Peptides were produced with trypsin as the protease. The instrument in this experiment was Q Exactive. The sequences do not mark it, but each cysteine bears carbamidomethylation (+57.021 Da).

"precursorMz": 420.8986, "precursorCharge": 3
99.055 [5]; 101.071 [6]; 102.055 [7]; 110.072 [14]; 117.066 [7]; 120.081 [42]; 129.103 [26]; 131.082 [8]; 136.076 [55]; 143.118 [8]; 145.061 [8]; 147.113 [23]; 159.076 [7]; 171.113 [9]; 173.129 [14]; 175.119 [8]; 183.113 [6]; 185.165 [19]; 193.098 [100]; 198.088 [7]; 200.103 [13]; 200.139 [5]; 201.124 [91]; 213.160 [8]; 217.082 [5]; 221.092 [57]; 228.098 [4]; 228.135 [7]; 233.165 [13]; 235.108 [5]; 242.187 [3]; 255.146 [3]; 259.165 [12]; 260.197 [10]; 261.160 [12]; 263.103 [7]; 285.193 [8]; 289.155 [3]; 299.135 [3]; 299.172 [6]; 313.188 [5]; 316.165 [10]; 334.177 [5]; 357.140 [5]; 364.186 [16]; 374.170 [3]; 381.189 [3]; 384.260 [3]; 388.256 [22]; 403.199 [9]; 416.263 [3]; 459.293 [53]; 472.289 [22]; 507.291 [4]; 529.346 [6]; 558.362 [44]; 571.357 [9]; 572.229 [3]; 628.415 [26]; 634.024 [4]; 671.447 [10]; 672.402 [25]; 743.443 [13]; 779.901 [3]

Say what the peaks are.
imm. E 102.055
a(2) 117.066
y(1)-H2O 129.103
b(2) 145.061
y(1) 147.113
b(3)-H2O 198.088
y(2)-H2O 242.187
y(2) 260.197
b(5) 374.170
y(4) 388.256
y(5) 459.293
y(6) 558.362
b(7)-H2O 572.229
y(7) 671.447

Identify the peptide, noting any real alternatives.
GSASASEIVAGALK
Est. probability: 99%